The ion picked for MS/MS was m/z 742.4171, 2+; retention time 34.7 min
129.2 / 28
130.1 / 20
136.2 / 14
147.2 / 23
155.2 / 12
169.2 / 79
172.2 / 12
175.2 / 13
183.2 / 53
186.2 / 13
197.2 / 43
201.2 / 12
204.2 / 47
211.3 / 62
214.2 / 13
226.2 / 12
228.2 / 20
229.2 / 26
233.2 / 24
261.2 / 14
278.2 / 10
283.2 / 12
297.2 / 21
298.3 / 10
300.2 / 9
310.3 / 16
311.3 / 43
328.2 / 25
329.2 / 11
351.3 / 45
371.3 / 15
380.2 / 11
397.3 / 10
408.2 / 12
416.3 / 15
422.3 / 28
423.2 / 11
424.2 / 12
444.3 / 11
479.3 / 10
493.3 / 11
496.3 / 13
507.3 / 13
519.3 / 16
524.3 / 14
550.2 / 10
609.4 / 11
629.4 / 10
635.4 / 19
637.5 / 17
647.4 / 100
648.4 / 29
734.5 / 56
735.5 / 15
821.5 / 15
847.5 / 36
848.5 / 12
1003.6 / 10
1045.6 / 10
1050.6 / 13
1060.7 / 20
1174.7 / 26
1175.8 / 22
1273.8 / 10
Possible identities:
#1 IPVNGGVLSPGAAFGK, probability 99%
PTMs: none; Chemical formula: C68H110N18O19; Calculated monoisotopic mass: 1482.8195 Da; Bond coverage: 13 of 15; Protein match: GTP cyclohydrolase 1 (LOC552075, A0A7M7RCS3); Organism: Apis mellifera; Order not fixed by the main ion series: I1-P2, G6-V7
Explained peaks: y1 (147.2); y2 (204.2); y3 (351.3); y4 (422.3); y5 (493.3); y6 (550.2); y7 (647.4); y8 (734.5); y9 (847.5); y11 (1003.6); y12 (1060.7); y13 (1174.7); y14 (1273.8); b2 (211.3); b3 (310.3); b4 (424.2); b7 (637.5); y1-18 (129.2); y2-18 (186.2); y7-18 (629.4); b12-17 (1045.6); a2 (183.2); a7 (609.4); y4 13C (423.2); y7 13C (648.4); y8 13C (735.5); y9 13C (848.5); y13 13C (1175.8)

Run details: The sample derives from Apis mellifera. Proteins were digested with trypsin. MS2 spectra: HCD, acquired on Orbitrap Exploris 240. Fragment m/z values are accurate only to about 0.5.